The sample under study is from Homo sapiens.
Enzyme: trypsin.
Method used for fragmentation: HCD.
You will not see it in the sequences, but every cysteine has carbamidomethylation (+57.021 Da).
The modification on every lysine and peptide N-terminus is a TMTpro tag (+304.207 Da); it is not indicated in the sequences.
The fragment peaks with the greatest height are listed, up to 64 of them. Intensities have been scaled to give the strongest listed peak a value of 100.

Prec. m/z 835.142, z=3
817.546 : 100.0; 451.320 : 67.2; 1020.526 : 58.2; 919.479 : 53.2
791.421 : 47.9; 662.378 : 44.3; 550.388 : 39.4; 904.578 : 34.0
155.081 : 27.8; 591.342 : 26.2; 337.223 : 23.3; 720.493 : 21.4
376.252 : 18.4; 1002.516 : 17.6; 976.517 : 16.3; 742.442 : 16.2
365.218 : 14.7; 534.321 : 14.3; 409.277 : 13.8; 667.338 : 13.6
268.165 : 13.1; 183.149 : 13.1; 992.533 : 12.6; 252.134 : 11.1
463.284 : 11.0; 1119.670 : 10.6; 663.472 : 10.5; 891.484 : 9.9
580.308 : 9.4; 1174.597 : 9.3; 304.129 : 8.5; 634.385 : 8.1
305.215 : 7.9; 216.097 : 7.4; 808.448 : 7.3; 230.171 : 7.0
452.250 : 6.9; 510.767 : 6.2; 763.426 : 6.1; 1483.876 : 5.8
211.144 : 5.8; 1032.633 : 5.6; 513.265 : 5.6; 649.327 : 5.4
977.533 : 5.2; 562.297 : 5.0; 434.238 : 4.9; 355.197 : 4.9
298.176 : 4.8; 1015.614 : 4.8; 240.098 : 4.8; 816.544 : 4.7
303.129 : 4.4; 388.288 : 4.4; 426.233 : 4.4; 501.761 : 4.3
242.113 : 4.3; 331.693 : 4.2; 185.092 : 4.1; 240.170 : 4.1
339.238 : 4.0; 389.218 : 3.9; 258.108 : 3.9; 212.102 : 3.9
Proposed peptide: ASAGAEQTPGPLSQSPGLVK
Confidence: very high, 99%
Mods: only the fixed ones; Chemical formula: C97[13C]14H185N25[15N]4O35; Monoisotopic mass: 2502.3939 Da; Explained intensity: 86%; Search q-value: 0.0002; From protein: Histone-lysine N-methyltransferase, H3 lysine-36 specific (NSD1, Q96L73); Location: 2559-2578; Stretches of unproven order: P9-G10, P11-L12
Ion assignments: 451.32 (y1), 550.39 (y2), 663.47 (y3), 720.49 (y4), 817.55 (y5), 409.28 (y5++), 904.58 (y6), 1032.63 (y7), 1119.67 (y8), 1483.88 (y12), 742.44 (y12++), 376.25 (b1), 463.28 (b2), 534.32 (b3), 591.34 (b4), 662.38 (b5), 791.42 (b6), 919.48 (b7), 1020.53 (b8), 1174.60 (b10), 1015.61 (y7-NH3), 1002.52 (b8-H2O), 634.39 (a5), 763.43 (a6), 891.48 (a7), 992.53 (a8), 155.08 (PG internal), 183.15 (PL-CO internal), 185.09 (SP internal), 211.14 (PL internal), 216.10 (SQ internal), 240.10 (EQ-H2O internal), 242.11 (SPG internal), 252.13 (PGP internal), 258.11 (EQ internal), 268.17 (GPL internal), 298.18 (PLS internal), 303.13 (SQS internal), 355.20 (GPLS internal), 365.22 (PGPL internal), 426.23 (PLSQ internal), 452.25 (PGPLS internal), 513.27 (PLSQS internal), 580.31 (PGPLSQ internal), 305.22 (cleaved tag)